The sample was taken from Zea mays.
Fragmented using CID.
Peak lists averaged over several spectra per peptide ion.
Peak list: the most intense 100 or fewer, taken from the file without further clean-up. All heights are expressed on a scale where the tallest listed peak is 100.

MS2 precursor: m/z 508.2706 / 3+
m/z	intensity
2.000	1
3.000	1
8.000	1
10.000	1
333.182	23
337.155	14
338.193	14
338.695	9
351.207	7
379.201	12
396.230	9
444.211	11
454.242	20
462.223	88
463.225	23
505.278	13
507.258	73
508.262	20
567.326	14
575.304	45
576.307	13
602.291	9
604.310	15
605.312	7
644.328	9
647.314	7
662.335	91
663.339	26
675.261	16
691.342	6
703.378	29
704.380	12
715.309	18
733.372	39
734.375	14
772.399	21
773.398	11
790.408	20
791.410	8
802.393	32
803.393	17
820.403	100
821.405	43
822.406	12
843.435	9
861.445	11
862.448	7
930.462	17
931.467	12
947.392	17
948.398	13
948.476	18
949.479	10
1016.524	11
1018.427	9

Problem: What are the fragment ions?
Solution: 333.182 y3 +ASR, 462.223 y4 +E, 575.304 y5 +I, 662.335 y6 +S, 733.372 y7 +A, 820.403 y8 +S, 1016.524 y10 +PV, 379.201 b4, 604.310 b6 +QP, 703.378 b7 +V, 790.408 b8 +S, 861.445 b9 +A, 948.476 b10 +S, 444.211 y4-H2O, 644.328 y6-H2O, 802.393 y8-H2O, 772.399 b8-H2O, 843.435 b9-H2O, 930.462 b10-H2O, 351.207 a4, 576.307 a6, 508.262 p^3+, 337.155 internal-AHQ, 463.225 y4 M+1, 605.312 b6 M+1, 663.339 y6 M+1, 704.380 b7 M+1, 734.375 y7 M+1, 773.398 b8-H2O M+1, 791.410 b8 M+1, 803.393 y8-H2O M+1, 821.405 y8 M+1, 822.406 y8 M+2, 862.448 b9 M+1, 931.467 b10-H2O M+1, 949.479 b10 M+1

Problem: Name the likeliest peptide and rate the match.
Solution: AVAHQPVSASIEASR - 99%

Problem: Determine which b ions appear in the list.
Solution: b4, b6, b7, b8, b9 and b10.